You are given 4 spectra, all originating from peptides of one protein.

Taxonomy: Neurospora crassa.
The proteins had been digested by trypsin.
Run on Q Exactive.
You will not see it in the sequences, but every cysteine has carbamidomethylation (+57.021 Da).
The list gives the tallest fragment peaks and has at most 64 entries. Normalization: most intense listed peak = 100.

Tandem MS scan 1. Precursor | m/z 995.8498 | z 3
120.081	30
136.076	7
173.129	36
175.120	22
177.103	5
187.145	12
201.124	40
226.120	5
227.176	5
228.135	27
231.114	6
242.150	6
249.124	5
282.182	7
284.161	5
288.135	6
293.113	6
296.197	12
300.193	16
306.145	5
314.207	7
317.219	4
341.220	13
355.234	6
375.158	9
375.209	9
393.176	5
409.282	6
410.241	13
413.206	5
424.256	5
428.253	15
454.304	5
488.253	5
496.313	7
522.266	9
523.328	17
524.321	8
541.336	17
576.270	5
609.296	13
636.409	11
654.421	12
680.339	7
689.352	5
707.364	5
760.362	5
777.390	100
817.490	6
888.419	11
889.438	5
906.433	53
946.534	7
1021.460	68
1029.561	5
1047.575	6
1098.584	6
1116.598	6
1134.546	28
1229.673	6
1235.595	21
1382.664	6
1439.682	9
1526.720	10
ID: SIVQLLYETSLLVSGFTIDEPASFAER
How sure: 0.99
Explained peaks: [(175.120, "y1"), (522.266, "y4"), (609.296, "y5"), (680.339, "y6"), (777.390, "y7"), (906.433, "y8"), (1021.460, "y9"), (1134.546, "y10"), (1235.595, "y11"), (1382.664, "y12"), (1439.682, "y13"), (1526.720, "y14"), (201.124, "b2"), (300.193, "b3"), (428.253, "b4"), (541.336, "b5"), (654.421, "b6"), (817.490, "b7"), (946.534, "b8"), (1047.575, "b9"), (760.362, "y7-NH3"), (888.419, "y8-H2O"), (282.182, "b3-H2O"), (410.241, "b4-H2O"), (523.328, "b5-H2O"), (636.409, "b6-H2O"), (1029.561, "b9-H2O"), (1116.598, "b10-H2O"), (1229.673, "b11-H2O"), (173.129, "a2"), (227.176, "internal LL"), (228.135, "internal VQ"), (231.114, "internal FT-H2O"), (242.150, "internal QL"), (249.124, "internal FT"), (288.135, "internal GFT-H2O"), (293.113, "internal YE"), (296.197, "internal SLL-H2O"), (306.145, "internal GFT"), (314.207, "internal SLL"), (341.220, "internal IVQ"), (355.234, "internal QLL"), (393.176, "internal SGFT"), (454.304, "internal IVQL"), (120.081, "imm. F"), (136.076, "imm. Y")]

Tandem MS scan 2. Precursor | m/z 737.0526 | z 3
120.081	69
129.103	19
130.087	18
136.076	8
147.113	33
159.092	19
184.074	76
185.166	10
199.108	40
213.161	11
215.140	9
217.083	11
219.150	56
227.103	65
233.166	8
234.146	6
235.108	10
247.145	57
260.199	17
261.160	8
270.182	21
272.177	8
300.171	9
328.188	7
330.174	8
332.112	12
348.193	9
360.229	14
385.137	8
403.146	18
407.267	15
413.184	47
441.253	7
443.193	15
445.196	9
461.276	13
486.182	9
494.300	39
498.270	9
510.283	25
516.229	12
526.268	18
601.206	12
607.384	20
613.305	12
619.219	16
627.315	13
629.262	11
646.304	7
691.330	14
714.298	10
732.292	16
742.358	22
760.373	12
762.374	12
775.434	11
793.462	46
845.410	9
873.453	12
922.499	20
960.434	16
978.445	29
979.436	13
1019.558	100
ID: VFITDDATDLVPEWLSFIK
How sure: 0.99
Explained peaks: [(147.113, "y1"), (260.199, "y2"), (407.267, "y3"), (494.300, "y4"), (607.384, "y5"), (793.462, "y6"), (922.499, "y7"), (1019.558, "y8"), (510.283, "y8++"), (247.145, "b2"), (360.229, "b3"), (461.276, "b4"), (691.330, "b6"), (762.374, "b7"), (978.445, "b9"), (129.103, "y1-H2O"), (130.087, "y1-NH3"), (845.410, "b8-H2O"), (960.434, "b9-H2O"), (219.150, "a2"), (185.166, "internal LV-CO"), (199.108, "internal PE-CO"), (213.161, "internal LV"), (215.140, "internal IT"), (217.083, "internal TD"), (227.103, "internal PE"), (233.166, "internal FI-CO"), (235.108, "internal SF"), (261.160, "internal FI"), (272.177, "internal WL-CO"), (300.171, "internal WL"), (328.188, "internal DLV"), (332.112, "internal TDD"), (348.193, "internal LSF"), (403.146, "internal TDDA"), (413.184, "internal PEW"), (445.196, "internal ITDD"), (526.268, "internal PEWL"), (760.373, "internal PEWLSF"), (120.081, "imm. F"), (159.092, "imm. W")]

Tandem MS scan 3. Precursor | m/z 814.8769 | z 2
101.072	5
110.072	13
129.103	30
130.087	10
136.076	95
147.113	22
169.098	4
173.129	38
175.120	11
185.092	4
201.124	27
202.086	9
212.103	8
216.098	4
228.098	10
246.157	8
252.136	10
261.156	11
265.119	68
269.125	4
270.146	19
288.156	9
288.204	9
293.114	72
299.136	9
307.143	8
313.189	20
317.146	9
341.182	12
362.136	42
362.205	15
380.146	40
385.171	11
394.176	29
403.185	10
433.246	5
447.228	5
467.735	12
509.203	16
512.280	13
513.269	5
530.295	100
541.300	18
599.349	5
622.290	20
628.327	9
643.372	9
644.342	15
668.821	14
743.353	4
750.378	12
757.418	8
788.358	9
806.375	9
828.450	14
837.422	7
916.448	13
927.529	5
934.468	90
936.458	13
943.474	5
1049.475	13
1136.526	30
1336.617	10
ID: YESLSDPSKLDSCK
How sure: 0.99
Explained peaks: [(147.113, "y1"), (307.143, "y2"), (394.176, "y3"), (509.203, "y4"), (622.290, "y5"), (750.378, "y6"), (837.422, "y7"), (934.468, "y8"), (467.735, "y8++"), (1136.526, "y10"), (668.821, "y12++"), (293.114, "b2"), (380.146, "b3"), (129.103, "y1-H2O"), (130.087, "y1-NH3"), (916.448, "y8-H2O"), (362.136, "b3-H2O"), (265.119, "a2"), (806.375, "p-NH3++"), (173.129, "internal SL-CO"), (185.092, "internal PS"), (201.124, "internal SL"), (270.146, "internal SLS-H2O"), (288.156, "internal SLS"), (313.189, "internal PSK"), (403.185, "internal SLSD"), (541.300, "internal PSKLD"), (628.327, "internal PSKLDS"), (136.076, "imm. Y")]

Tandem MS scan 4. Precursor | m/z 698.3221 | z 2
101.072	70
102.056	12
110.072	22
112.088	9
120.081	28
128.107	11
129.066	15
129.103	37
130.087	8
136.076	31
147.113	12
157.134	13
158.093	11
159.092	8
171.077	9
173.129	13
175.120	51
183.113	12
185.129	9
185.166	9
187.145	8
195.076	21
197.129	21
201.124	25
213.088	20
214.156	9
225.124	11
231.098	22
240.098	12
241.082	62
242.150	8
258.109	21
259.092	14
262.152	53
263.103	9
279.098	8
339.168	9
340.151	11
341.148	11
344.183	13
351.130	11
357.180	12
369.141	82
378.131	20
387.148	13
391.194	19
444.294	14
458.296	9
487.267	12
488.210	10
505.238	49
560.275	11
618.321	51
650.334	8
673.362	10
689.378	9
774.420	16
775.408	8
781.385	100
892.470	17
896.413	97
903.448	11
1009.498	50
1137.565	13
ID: EEQLDYLNESR
How sure: 0.99
Explained peaks: [(175.120, "y1"), (262.152, "y2"), (391.194, "y3"), (505.238, "y4"), (618.321, "y5"), (781.385, "y6"), (896.413, "y7"), (1009.498, "y8"), (1137.565, "y9"), (259.092, "b2"), (387.148, "b3"), (158.093, "y1-NH3"), (488.210, "y4-NH3"), (560.275, "y9-H2O++"), (241.082, "b2-H2O"), (369.141, "b3-H2O"), (102.056, "a1"), (231.098, "a2"), (214.156, "internal QL-CO"), (240.098, "internal EQ-H2O"), (242.150, "internal QL"), (258.109, "internal EQ"), (279.098, "internal DY"), (357.180, "internal QLD"), (101.072, "imm. Q"), (112.088, "imm. R-NH3"), (136.076, "imm. Y")]

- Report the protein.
  Heat shock protein 80 (hsp80, Q1K7L5).

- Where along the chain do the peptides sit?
  YESLSDPSKLDSCK (48-61), EEQLDYLNESR (180-190), VFITDDATDLVPEWLSFIK (344-362), SIVQLLYETSLLVSGFTIDEPASFAER (637-663).

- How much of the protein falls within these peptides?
  71 of 705 residues, which is 10%.